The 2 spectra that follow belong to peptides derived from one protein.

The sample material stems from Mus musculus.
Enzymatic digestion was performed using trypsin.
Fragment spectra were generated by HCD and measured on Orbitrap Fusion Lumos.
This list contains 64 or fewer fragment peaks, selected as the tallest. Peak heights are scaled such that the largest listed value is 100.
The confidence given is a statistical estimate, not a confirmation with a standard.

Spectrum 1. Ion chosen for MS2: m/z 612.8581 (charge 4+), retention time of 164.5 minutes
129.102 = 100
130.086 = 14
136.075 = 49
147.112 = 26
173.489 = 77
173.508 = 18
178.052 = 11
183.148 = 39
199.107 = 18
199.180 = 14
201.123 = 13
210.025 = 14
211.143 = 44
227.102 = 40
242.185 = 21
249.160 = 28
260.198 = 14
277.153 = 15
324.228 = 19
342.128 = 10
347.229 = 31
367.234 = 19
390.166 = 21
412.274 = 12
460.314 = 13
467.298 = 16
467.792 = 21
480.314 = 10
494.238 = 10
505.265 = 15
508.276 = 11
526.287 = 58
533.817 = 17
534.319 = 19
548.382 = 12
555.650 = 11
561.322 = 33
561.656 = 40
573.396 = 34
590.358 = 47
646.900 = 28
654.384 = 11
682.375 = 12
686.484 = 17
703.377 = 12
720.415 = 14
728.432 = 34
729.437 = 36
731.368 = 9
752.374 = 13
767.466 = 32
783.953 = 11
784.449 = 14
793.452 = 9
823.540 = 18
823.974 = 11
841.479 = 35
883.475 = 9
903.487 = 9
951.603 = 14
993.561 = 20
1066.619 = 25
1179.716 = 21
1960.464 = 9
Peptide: LKPIISDPEYLLDQHILISIK (prob. 99%)
Peak labels: [(147.112, "y1 +K"), (260.198, "y2 +I"), (347.229, "y3 +S"), (460.314, "y4 +I"), (573.396, "y5 +L"), (686.484, "y6 +I"), (823.540, "y7 +H"), (412.274, "y7^2"), (951.603, "y8 +Q"), (1066.619, "y9 +D"), (533.817, "y9^2"), (1179.716, "y10 +L"), (590.358, "y10^2"), (646.900, "y11^2 +L"), (728.432, "y12^2 +Y"), (841.479, "y14^2 +PE"), (561.322, "y14^3"), (242.185, "b2 +LK"), (767.466, "b7"), (993.561, "b9 +PE"), (129.102, "y1-18"), (130.086, "y1-17"), (467.298, "y8-18^2"), (467.792, "y8-17^2"), (783.953, "y13-18^2"), (548.382, "b5-17"), (183.148, "int(PI-28)"), (199.107, "int(PE-28)"), (201.123, "int(IS)"), (211.143, "int(PI)"), (227.102, "int(PE)"), (249.160, "int(YL-28)"), (277.153, "int(YL)"), (324.228, "int(PII)"), (342.128, "int(DPE)"), (390.166, "int(PEY)"), (494.238, "int(LDQH)"), (505.265, "int(YLLD)"), (526.287, "int(PIISD)"), (136.075, "imm. Y"), (534.319, "y9^2 13C"), (561.656, "y14^3 13C"), (784.449, "y13-18^2 13C")]

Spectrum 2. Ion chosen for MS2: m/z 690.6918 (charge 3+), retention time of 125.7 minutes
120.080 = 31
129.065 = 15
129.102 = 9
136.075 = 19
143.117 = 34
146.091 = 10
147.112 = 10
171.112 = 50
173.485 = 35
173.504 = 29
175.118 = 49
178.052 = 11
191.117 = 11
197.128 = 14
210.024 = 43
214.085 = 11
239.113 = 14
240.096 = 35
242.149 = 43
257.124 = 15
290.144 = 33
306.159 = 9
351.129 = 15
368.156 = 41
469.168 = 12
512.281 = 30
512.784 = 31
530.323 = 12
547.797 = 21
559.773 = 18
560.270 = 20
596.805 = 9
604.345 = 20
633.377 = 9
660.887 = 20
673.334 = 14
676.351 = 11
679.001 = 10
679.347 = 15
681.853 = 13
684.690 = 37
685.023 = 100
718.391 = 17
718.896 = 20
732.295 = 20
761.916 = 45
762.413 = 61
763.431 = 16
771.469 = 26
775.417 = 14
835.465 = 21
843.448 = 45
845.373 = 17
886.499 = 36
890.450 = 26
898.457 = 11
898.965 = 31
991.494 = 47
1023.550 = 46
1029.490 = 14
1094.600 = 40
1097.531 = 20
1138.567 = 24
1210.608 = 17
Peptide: QQQYSDLLAHDQLLLER (prob. 99%)
Peak labels: [(175.118, "y1 +R"), (530.323, "y4 +LLE"), (771.469, "y6 +QL"), (886.499, "y7 +D"), (1023.550, "y8 +H"), (512.281, "y8^2"), (1094.600, "y9 +A"), (547.797, "y9^2"), (604.345, "y10^2 +L"), (660.887, "y11^2 +L"), (718.391, "y12^2 +D"), (761.916, "y13^2 +S"), (843.448, "y14^2 +Y"), (257.124, "b2 +QQ"), (898.457, "y15-18^2"), (898.965, "y15-17^2"), (239.113, "b2-18"), (240.096, "b2-17"), (368.156, "b3-17"), (732.295, "b6-18"), (845.373, "b7-18"), (1029.490, "b9-18"), (684.690, "prec-18^3"), (685.023, "prec-17^3"), (242.149, "int(QL)"), (136.075, "imm. Y"), (512.784, "y8^2 13C"), (718.896, "y12^2 13C"), (762.413, "y13^2 13C")]

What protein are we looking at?
Phosphatidylinositol 3,4,5-trisphosphate 5-phosphatase 1 (Inpp5d, Q9ES52).

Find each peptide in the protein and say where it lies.
QQQYSDLLAHDQLLLER (611-627), LKPIISDPEYLLDQHILISIK (790-810).

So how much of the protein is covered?
38 of the 1191 residues, or 3%.